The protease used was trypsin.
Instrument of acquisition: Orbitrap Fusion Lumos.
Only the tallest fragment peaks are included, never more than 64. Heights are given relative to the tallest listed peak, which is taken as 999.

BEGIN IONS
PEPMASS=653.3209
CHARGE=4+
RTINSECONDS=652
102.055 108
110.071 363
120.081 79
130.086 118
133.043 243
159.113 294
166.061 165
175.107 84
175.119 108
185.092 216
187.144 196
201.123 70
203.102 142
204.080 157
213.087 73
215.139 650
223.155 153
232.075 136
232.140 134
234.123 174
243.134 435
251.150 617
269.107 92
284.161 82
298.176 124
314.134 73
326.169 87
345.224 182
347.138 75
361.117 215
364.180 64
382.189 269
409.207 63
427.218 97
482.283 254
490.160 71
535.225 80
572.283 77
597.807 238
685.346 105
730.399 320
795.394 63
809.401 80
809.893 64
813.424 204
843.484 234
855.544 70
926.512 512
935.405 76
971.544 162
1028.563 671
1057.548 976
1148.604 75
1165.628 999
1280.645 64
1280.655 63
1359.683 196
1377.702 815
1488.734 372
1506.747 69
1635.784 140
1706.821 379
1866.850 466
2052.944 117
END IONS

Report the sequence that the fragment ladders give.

Precursor (4+) at m/z 653.3209: neutral mass 2609.254 Da.

Stepping through the y ions from the C-terminus, beginning from water plus a proton (19.018):
y1 175.119: +156.101 = R
y2 232.140: +57.021 = G
y3 345.224: +113.084 = L/I
y4 482.283: +137.059 = H
y6 730.399: +248.116 = perhaps F + T (order unknown)
y7 843.484: +113.085 = L/I
y8 971.544: +128.060 = Q
y9 1028.563: +57.019 = G
y10 1165.628: +137.065 = H
y11 1280.645: +115.017 = D
y12 1377.702: +97.057 = P
y13 1506.747: +129.045 = E
y14 1635.784: +129.037 = E
y15 1706.821: +71.037 = A
y16 1866.850: +160.029 = C(+57.02)
y? 2052.944: +186.094 = perhaps W, or S + V (order unknown)
Subtracting the last y ion from MH+: 557.32 = an unread stretch

These steps get as far as [557.32 Da][186.094 Da]C[Carbamidomethyl]AEEPDHGQL[248.116 Da]HLGR, leaving the gaps open. L = Leu or Ile.

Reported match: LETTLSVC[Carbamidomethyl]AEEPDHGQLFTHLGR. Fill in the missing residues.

557.32: LETTL, 557.306 by calculation
186.094: SV, 186.100 by calculation
248.116: FT, 248.116 by calculation
Calculated mass 2609.254 Da; observed 2609.254 Da.

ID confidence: near certain
Ion assignments:
imm E: 102.055
imm H: 110.071
imm F: 120.081
imm C(cam): 133.043
internal-TT-28: 175.107
y1: 175.119
internal-PD-28: 185.092
internal-LS: 201.123
internal-TT: 203.102
internal-C[Carbamidomethyl]A-28: 204.080
internal-PD: 213.087
a2: 215.139
internal-HL-28: 223.155
internal-C[Carbamidomethyl]A: 232.075
y2: 232.140
b2: 243.134
internal-HL: 251.150
b3-18: 326.169
y3: 345.224
internal-SVC[Carbamidomethyl]: 347.138
internal-C[Carbamidomethyl]AE: 361.117
b4-18: 427.218
y4: 482.283
internal-C[Carbamidomethyl]AEE: 490.160
internal-PDHGQ: 535.225
y6: 730.399
y14-18(2+): 809.401
y14-17(2+): 809.893
y7: 843.484
y8: 971.544
y9: 1028.563
y10-17: 1148.604
y10: 1165.628
y11: 1280.645
y12-18: 1359.683
y12: 1377.702
y13-18: 1488.734
y13: 1506.747
y14: 1635.784
y15: 1706.821
y16: 1866.850
y18: 2052.944